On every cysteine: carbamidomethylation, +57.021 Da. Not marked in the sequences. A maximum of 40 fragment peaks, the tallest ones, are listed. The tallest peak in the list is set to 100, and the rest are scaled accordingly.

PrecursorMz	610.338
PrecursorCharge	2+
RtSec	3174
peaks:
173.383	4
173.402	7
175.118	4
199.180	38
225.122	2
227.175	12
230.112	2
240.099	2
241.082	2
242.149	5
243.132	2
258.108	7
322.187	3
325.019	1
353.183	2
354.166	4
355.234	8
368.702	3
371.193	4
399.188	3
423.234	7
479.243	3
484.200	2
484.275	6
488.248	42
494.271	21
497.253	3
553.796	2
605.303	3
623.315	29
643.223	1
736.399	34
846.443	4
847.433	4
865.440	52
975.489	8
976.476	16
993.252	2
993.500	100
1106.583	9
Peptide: IIQELEATFR 99%
Modified residues: none
Chemical formula: C55H90N14O17
Explained intensity: 93%
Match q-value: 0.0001
Taxon: Ferrimicrobium acidiphilum
Measured neutral mass: 1218.661 Da
Order not fixed by the main ion series: none
Annotation: 175.118 (y1+), 199.180 (a2+), 225.122 (internal EL-H2O), 227.175 (b2+), 230.112 (internal QE-CO), 240.099 (internal QE-H2O), 242.149 (internal IQ), 243.132 (internal EL), 258.108 (internal QE), 322.187 (y2+), 353.183 (internal IQE-H2O), 355.234 (b3+), 368.702 (y6++), 371.193 (internal IQE), 423.234 (y3+), 484.275 (b4+), 488.248 (y8-H2O++), 494.271 (y4+), 497.253 (y8++), 553.796 (y9++), 605.303 (y5-H2O+), 623.315 (y5+), 736.399 (y6+), 847.433 (y7-H2O+), 865.440 (y7+), 975.489 (y8-H2O+), 976.476 (y8-NH3+), 993.500 (y8+), 1106.583 (y9+)

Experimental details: Sample from Ferrimicrobium acidiphilum DSM 19497. Conditions of this sample: run type: fraction series; strain: DSM 19497; material: cells; fraction: basic reverse phase fraction 12. The digest was prepared with trypsin. The spectra come from Orbitrap Fusion, and fragmentation was by HCD.